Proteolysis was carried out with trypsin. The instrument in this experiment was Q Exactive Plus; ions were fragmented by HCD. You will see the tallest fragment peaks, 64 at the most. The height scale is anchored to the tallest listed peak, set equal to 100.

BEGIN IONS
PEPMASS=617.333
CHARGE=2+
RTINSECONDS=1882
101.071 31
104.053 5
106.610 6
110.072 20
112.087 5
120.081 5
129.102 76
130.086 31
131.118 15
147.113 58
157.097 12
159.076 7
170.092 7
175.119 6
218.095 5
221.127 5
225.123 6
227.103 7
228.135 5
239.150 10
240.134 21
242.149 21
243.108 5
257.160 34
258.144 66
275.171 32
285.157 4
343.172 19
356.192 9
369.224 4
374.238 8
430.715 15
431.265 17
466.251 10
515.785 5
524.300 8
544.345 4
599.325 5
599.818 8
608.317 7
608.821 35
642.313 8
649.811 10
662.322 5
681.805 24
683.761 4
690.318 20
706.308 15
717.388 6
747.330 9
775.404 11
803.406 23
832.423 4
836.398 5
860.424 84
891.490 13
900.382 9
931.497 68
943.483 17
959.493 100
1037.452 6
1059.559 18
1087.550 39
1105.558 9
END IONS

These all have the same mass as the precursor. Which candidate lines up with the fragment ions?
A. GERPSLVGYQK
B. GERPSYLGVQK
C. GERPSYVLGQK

Option B: GERPSYLGVQK. Number of matched b and y ions: 7 for A, 14 for B and 9 for C.

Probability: 99%
Ion assignments:
b9: 959.493
b8: 860.424
y1-H2O: 129.102
a9: 931.497
y2-NH3: 258.144
y1: 147.113
b10: 1087.550
p-NH3 2+: 608.821
y2-H2O: 257.160
y2: 275.171
immonium Q: 101.071
y1-NH3: 130.086
b7: 803.406
b6: 690.318
b3: 343.172
a10: 1059.559
y4: 431.265
b8 2+: 430.715
y8: 891.490
int GV: 157.097
a7: 775.404
y3: 374.238
y9 2+: 524.300
a2: 159.076
int VQ: 228.135
immonium R-NH3: 112.087
a6: 662.322
y9-NH3 2+: 515.785
y5: 544.345
int GVQ: 285.157